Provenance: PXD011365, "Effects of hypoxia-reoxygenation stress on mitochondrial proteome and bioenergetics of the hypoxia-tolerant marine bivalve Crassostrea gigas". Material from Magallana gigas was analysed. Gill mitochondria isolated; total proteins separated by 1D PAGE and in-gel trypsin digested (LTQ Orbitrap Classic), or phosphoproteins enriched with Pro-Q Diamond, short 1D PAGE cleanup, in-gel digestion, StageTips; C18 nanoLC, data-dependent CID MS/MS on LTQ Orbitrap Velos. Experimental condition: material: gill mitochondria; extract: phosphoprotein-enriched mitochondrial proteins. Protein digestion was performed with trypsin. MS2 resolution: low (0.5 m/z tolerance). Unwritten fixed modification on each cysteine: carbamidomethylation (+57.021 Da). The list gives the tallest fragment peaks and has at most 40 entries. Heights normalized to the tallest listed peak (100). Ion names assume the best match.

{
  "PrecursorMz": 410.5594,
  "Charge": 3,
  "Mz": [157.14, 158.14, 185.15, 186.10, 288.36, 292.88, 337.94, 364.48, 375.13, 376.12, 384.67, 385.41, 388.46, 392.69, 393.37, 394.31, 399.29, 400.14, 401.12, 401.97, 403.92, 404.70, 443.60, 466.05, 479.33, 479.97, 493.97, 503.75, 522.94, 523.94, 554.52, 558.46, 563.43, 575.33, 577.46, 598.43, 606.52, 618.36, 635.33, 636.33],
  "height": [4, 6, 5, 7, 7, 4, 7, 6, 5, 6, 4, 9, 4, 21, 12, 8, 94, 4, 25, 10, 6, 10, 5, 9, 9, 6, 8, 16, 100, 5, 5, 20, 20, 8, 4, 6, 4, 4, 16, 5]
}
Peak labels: 158.14 a2, 186.10 b2, 385.41 y7-H2O++, 404.70 precursor-H2O+++, 479.33 y9++, 522.94 y10++, 558.46 y11++, 575.33 y5
Interpretation: NASAVIVGSHFK
P(correct): 99%
Chemical formula: C55H88N16O16; Intensity explained: 33%; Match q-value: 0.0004; Neutral mass: 1228.656 Da; Order not fixed by the main ion series: A4-V7, G8-K12